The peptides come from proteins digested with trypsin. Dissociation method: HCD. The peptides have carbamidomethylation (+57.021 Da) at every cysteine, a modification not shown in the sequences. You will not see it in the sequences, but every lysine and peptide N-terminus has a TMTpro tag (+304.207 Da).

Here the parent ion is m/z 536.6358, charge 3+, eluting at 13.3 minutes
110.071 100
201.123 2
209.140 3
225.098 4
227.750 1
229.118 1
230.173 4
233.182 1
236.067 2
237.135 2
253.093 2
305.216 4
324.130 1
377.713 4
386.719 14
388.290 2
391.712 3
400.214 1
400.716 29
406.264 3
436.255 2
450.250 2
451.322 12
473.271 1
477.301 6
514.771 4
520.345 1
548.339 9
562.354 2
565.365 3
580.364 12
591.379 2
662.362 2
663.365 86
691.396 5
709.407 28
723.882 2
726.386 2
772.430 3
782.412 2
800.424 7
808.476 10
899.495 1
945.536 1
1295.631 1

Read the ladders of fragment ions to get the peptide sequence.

The neutral mass of the precursor (m/z 536.6358, 3+) is 1606.886 Da.

y ladder (C-terminus first), start = water + proton (19.018):
y1 451.322: +432.304 = K(+304.21)
y2 580.364: +129.042 = E
y3 709.407: +129.043 = E
y4 808.476: +99.069 = V
y5 945.536: +137.060 = H
Going from the last y ion to the whole peptide (MH+): 662.36 = an open gap

Stepping through the b ions from the N-terminus, beginning from a proton (1.007):
b1 406.264: +405.257 = T with the terminal +304.21
b2 477.301: +71.037 = A
b3 548.339: +71.038 = A
b4 663.365: +115.026 = D
b5 800.424: +137.059 = H
b6 899.495: +99.071 = V
Difference between MH+ less water and the last b ion: 690.39 = an open gap

The matched peptide is TAADHVEEK, calculated mass 1606.881 Da.

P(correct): 99%
Explained peaks: 110.07 (H immonium), 201.12 (internal VE-CO), 209.14 (internal HV-CO), 225.10 (internal DH-CO), 229.12 (internal VE), 237.14 (internal HV), 253.09 (internal DH), 305.22 (whole tag), 324.13 (internal ADH), 391.71 (b5-H2O++), 400.72 (b5++), 406.26 (b1), 450.25 (b6++), 451.32 (y1), 473.27 (y5++), 477.30 (b2), 514.77 (b7++), 520.35 (a3), 548.34 (b3), 562.35 (y2-H2O), 580.36 (y2), 663.37 (b4), 691.40 (y3-H2O), 709.41 (y3), 772.43 (a5), 782.41 (b5-H2O), 800.42 (b5), 808.48 (y4), 899.50 (b6), 945.54 (y5)